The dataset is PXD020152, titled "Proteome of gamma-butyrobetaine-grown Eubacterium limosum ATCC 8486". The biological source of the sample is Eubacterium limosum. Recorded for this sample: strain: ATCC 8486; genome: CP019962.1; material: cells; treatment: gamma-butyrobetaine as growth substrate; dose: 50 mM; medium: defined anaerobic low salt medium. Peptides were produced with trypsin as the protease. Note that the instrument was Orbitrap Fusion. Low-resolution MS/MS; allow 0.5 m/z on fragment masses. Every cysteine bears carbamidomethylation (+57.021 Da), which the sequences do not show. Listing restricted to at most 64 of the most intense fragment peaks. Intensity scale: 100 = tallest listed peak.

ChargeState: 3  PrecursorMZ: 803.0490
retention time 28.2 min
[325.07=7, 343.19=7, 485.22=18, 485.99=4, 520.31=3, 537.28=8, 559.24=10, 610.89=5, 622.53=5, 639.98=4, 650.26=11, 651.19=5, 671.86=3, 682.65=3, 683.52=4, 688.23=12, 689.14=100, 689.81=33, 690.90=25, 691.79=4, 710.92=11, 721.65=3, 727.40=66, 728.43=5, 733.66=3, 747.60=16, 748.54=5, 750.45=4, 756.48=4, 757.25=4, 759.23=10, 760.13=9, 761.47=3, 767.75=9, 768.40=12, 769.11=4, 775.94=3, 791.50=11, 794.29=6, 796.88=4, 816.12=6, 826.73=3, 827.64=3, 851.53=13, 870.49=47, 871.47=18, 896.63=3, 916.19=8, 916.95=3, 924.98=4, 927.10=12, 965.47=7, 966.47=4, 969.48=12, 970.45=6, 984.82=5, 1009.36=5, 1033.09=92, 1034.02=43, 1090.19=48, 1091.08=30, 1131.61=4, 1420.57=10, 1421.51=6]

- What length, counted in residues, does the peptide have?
  Its length is 22 residues.

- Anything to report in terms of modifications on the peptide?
  Yes. What should be reported: oxidation on M7.

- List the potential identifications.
    EVNPDIM[Oxidation]VICHGGPIAEPEDAK, 0.99

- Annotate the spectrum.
  y5 at 559.24, y6 at 688.23, y7 at 759.23, y9 at 969.48, y9^2 at 485.22, y12^2 at 610.89, y14^2 at 747.60, y15^2 at 796.88, y16^2 at 870.49, y17^2 at 927.10, y19^2 at 1033.09, y19^3 at 689.14, y20^2 at 1090.19, y20^3 at 727.40, b3 at 343.19, b14^2 at 768.40, b17^2 at 924.98, b3-18 at 325.07, b5-18 at 537.28, b6-18 at 650.26, b13-18 at 1420.57, b13-18^2 at 710.92, b16-18^2 at 851.53, y9+i at 970.45, b13-18+i at 1421.51

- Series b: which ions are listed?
  b3, b14 and b17.

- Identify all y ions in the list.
  y5, y6, y7, y9, y12, y14, y15, y16, y17, y19 and y20.